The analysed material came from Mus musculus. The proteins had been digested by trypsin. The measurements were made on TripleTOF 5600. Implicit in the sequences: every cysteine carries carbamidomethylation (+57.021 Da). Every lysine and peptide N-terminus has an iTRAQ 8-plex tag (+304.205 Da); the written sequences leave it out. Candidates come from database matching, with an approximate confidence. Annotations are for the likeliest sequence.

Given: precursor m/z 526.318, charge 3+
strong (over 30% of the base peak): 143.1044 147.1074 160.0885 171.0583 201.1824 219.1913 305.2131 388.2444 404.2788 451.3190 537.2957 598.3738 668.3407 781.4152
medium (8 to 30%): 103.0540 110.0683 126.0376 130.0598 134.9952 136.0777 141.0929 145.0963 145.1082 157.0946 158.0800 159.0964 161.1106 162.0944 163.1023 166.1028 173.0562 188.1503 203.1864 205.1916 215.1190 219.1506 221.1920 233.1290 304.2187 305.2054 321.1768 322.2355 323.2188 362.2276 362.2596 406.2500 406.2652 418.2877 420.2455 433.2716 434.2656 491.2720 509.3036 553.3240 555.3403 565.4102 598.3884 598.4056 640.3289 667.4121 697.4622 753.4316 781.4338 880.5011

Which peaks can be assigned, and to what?
451.3190 is y1, 598.3884 is y2, 697.4622 is y3, 406.2652 is b1, 537.2957 is b2, 668.3407 is b3, 781.4338 is b4, 880.5011 is b5, 509.3036 is a2, 753.4316 is a4, 305.2131 is tag ion

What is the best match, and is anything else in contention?
#1 TMMLVVFK, probability 99%

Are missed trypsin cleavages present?
It has none.

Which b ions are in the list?
b1, b2, b3, b4 and b5.

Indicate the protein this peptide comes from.
Striatin-interacting protein 1 (Strip1, Q8C079), residues 686 to 693; number of other genes with the same peptide: 1.

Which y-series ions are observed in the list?
y1, y2 and y3.